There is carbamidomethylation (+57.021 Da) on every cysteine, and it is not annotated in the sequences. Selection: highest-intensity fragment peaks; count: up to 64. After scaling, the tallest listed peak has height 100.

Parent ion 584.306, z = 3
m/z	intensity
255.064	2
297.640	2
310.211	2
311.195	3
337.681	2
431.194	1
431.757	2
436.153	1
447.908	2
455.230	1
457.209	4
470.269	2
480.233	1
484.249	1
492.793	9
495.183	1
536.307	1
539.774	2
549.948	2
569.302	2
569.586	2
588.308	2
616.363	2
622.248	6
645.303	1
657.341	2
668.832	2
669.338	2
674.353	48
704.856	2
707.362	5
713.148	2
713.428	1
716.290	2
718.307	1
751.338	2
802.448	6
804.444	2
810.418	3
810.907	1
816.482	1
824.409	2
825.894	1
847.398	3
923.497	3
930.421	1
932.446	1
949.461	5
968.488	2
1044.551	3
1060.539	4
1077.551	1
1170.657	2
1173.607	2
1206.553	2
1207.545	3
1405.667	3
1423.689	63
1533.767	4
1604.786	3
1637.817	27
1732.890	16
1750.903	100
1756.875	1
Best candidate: LK[+86.0368]SYENQKPPFDAK (leaning)
Neutral mass: 1749.896 Da
Assignments: y6 (674.35); y6^2 (337.68); y7 (802.45); y9 (1044.55); y10 (1173.61); y11^2 (668.83); y12 (1423.69); y13 (1637.82); b5 (707.36); b7 (949.46); b8 (1077.55); b12 (1533.77); b13 (1604.79); y12-18 (1405.67); y13-18^2 (810.42); y13-17^2 (810.91); b2-18 (310.21); b2-17 (311.20); b7-17 (932.45); b8-17 (1060.54); precursor (1750.90); int. PFDA (431.19); int. PPFD (457.21); y11^2 13C (669.34)

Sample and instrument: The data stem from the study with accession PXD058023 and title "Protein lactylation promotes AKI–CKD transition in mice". Sampled organism(s): Mus musculus. Conditions of this sample: material: kidney. For digestion, trypsin was used. Mass spectrometer: timsTOF Pro. The peak lists were processed by MaxQuant, which moves fragments of known charge to their 1+ m/z.